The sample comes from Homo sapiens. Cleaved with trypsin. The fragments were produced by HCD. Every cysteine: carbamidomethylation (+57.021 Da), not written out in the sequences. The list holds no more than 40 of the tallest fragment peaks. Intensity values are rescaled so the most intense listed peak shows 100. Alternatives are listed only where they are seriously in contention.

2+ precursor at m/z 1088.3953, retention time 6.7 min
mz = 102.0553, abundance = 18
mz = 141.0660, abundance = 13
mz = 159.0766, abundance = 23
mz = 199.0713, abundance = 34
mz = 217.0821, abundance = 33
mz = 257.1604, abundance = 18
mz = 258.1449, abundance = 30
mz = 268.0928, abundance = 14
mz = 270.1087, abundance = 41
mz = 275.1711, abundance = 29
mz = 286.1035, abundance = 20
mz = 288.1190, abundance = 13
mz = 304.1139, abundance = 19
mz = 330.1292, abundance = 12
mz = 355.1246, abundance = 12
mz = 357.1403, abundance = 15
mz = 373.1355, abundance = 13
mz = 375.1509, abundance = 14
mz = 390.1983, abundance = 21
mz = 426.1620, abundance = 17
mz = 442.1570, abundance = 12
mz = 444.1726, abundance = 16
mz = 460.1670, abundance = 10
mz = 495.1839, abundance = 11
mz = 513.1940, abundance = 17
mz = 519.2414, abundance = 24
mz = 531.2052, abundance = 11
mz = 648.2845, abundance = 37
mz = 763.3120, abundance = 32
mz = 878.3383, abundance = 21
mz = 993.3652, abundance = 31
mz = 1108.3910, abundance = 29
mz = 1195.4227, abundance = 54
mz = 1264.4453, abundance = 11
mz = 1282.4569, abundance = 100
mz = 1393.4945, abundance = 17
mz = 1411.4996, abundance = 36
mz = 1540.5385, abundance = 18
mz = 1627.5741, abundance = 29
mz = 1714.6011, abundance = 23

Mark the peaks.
[(102.0553, "immonium E"), (141.0660, "b2-H2O"), (159.0766, "b2"), (199.0713, "internal SE-H2O"), (217.0821, "internal SE"), (257.1604, "y2-H2O"), (258.1449, "y2-NH3"), (270.1087, "b3-H2O"), (275.1711, "y2"), (286.1035, "internal SES-H2O"), (288.1190, "b3"), (304.1139, "internal SES"), (355.1246, "internal EDQ-H2O"), (357.1403, "b4-H2O"), (373.1355, "internal EDQ"), (375.1509, "b4"), (390.1983, "y3"), (444.1726, "b5-H2O"), (519.2414, "y4"), (531.2052, "b6-H2O"), (648.2845, "y5"), (763.3120, "y6"), (878.3383, "y7"), (993.3652, "y8"), (1108.3910, "y9"), (1195.4227, "y10"), (1264.4453, "y11-H2O"), (1282.4569, "y11"), (1393.4945, "y12-H2O"), (1411.4996, "y12"), (1540.5385, "y13"), (1627.5741, "y14"), (1714.6011, "y15")]

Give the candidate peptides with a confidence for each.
{"ASESSSSEESSDDDDEEDQK": 0.99}

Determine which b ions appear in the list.
b2, b3 and b4.

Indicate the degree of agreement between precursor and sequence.
m/z calculated: 1088.3938. Resulting error: +1.4 ppm.